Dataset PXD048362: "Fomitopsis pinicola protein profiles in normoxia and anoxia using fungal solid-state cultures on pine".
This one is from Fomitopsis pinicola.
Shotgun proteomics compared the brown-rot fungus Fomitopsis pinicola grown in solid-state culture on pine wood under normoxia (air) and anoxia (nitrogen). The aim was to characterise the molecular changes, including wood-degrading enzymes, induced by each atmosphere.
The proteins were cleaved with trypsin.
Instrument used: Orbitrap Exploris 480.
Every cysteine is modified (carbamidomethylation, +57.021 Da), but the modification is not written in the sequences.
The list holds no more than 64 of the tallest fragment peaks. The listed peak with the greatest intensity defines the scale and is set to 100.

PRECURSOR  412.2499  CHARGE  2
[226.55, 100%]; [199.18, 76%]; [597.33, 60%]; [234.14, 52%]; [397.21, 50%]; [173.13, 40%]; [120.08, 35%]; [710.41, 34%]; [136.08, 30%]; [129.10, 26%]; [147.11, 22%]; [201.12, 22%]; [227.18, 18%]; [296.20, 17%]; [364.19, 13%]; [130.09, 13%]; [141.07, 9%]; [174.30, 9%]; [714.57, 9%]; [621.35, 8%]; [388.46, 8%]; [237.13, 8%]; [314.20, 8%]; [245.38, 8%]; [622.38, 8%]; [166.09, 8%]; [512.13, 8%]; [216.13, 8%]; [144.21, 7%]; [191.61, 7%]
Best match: ILSIYSK, confident
PTMs: none
Chemical formula: C39H66N8O11
Share of listed intensity explained: 68%
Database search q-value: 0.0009
Source protein: Alanine--tRNA ligase (ALA1, S8E422)
Protein positions: 505-511
Precursor neutral mass: 822.485 Da
Residues the ladder does not order: none
Peak annotations: 147.11 is y1; 234.14 is y2; 397.21 is y3; 597.33 is y5; 710.41 is y6; 227.18 is b2; 314.20 is b3; 129.10 is y1-H2O; 130.09 is y1-NH3; 216.13 is y2-H2O; 296.20 is b3-H2O; 199.18 is a2; 173.13 is internal-LS-CO; 201.12 is internal-LS; 364.19 is internal-SIY; 136.08 is immonium Y